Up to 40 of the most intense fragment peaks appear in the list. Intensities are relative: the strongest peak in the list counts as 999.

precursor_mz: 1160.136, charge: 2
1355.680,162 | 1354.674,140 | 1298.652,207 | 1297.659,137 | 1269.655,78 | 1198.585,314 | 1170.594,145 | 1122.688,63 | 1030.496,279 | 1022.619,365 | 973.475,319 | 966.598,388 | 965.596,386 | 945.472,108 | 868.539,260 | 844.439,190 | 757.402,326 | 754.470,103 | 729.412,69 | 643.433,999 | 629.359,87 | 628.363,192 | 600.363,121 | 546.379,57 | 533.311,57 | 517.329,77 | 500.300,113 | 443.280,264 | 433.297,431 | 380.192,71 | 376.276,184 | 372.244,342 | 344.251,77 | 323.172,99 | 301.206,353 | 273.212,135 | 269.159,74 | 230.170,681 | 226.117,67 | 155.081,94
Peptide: [TMT6plex]-AAAGQESEGPAVGPPQPLGK[TMT6plex]
Reliability: high
Chemical formula: C96[13C]8H169N25[15N]2O32; Calculated monoisotopic mass: 2318.2636 Da; Share of listed intensity explained: 95%; Backbone bonds with an ion: 17 of 19; Measured neutral mass: 2318.257 Da
Assigned peaks: 155.081 is int(GP) | 226.117 is int(PQ) | 230.170 is tag ion | 273.212 is a1 | 301.206 is b1 | 323.172 is int(PPQ) | 344.251 is a2 | 372.244 is b2 | 376.276 is y1 | 380.192 is int(GPPQ) | 433.297 is y2 | 443.280 is b3 | 500.300 is b4 | 533.311 is int(PPQPL) | 546.379 is y3 | 600.363 is a5 | 628.363 is b5 | 643.433 is y4 | 729.412 is y13-H2O++ | 754.470 is y5-NH3 | 757.402 is b6 | 844.439 is b7 | 868.539 is y6 | 965.596 is y7 | 966.598 is y7 isotope | 973.475 is b8 | 1022.619 is y8 | 1030.496 is b9 | 1170.594 is a11 | 1198.585 is b11 | 1269.655 is a12 | 1297.659 is b12 | 1298.652 is b12 isotope | 1354.674 is b13 | 1355.680 is b13 isotope

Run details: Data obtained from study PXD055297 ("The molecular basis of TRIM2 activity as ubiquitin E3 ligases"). Organisms in this study: Homo sapiens and Mus musculus. The sample: method: TMT isobaric labelling, high pH reversed-phase fractionation, nanoLC-MS/MS DDA; fraction: fraction 10. The digestion used trypsin. Tandem mass spectra were obtained by HCD.